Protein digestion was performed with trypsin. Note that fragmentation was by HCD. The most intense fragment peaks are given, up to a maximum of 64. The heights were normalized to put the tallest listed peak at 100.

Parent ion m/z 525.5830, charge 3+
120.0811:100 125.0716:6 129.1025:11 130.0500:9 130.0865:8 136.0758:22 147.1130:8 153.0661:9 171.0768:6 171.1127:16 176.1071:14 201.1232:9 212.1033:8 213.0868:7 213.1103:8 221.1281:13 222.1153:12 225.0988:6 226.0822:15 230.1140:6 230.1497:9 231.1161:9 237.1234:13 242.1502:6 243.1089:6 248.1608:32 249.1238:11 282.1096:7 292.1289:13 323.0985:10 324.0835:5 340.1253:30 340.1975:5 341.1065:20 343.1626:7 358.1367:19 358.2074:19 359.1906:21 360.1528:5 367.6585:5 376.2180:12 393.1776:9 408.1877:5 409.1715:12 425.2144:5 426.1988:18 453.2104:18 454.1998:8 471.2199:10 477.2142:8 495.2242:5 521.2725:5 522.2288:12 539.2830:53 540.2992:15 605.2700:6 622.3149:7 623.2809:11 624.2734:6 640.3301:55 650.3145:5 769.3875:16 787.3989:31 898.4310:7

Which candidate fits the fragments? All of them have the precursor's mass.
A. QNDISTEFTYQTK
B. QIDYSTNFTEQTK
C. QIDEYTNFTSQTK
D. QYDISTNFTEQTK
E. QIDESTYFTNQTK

Choose A, QNDISTEFTYQTK.

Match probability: 0.99
Explained peaks: 147.1130 (y1+); 248.1608 (y2+); 376.2180 (y3+); 539.2830 (y4+); 640.3301 (y5+); 787.3989 (y6+); 243.1089 (b2+); 358.1367 (b3+); 471.2199 (b4+); 129.1025 (y1-H2O+); 130.0865 (y1-NH3+); 230.1497 (y2-H2O+); 358.2074 (y3-H2O+); 359.1906 (y3-NH3+); 521.2725 (y4-H2O+); 622.3149 (y5-H2O+); 769.3875 (y6-H2O+); 898.4310 (y7-H2O+); 225.0988 (b2-H2O+); 226.0822 (b2-NH3+); 340.1253 (b3-H2O+); 341.1065 (b3-NH3+); 453.2104 (b4-H2O+); 201.1232 (internal-IS); 212.1033 (internal-QT-H2O); 221.1281 (internal-FT-CO); 230.1140 (internal-QT); 249.1238 (internal-FT); 292.1289 (internal-YQ); 343.1626 (internal-NDI); 393.1776 (internal-TYQ); 120.0811 (Imm-F); 136.0758 (Imm-Y)